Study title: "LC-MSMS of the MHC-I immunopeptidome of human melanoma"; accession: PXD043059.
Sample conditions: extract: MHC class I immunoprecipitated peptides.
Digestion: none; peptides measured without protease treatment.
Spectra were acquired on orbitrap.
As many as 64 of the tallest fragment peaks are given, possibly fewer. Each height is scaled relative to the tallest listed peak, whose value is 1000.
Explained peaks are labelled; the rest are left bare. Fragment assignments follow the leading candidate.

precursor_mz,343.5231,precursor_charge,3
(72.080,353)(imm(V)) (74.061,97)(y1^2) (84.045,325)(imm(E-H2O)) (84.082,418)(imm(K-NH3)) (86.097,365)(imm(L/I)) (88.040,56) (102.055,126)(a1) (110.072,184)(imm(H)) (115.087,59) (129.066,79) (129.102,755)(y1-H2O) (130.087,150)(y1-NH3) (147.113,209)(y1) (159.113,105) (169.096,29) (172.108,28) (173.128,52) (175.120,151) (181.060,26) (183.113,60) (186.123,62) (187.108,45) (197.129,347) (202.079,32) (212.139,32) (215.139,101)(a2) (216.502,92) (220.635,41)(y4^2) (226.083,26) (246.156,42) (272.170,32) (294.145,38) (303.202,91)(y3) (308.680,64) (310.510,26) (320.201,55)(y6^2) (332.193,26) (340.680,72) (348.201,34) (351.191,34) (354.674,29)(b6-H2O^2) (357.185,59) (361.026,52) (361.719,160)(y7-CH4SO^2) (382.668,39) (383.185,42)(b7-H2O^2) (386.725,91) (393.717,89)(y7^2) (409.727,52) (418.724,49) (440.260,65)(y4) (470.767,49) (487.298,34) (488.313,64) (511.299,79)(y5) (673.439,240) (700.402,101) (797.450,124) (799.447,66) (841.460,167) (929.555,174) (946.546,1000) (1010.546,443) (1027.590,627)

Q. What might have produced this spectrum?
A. EIM[+15.9949]KAHGVK, probability 99%

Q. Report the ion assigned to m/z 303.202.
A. m/z 303.202 is identified as y3, representing the last 3 residues (GVK), charge 1+.

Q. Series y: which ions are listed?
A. y1, y3, y4, y5, y6 and y7.

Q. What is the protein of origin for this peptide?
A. UDP-glucose 4-epimerase (GALE, Q14376), residues 117 to 125.

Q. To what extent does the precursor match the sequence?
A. That is an error of -1.0 ppm, since the calculated m/z is 343.5234.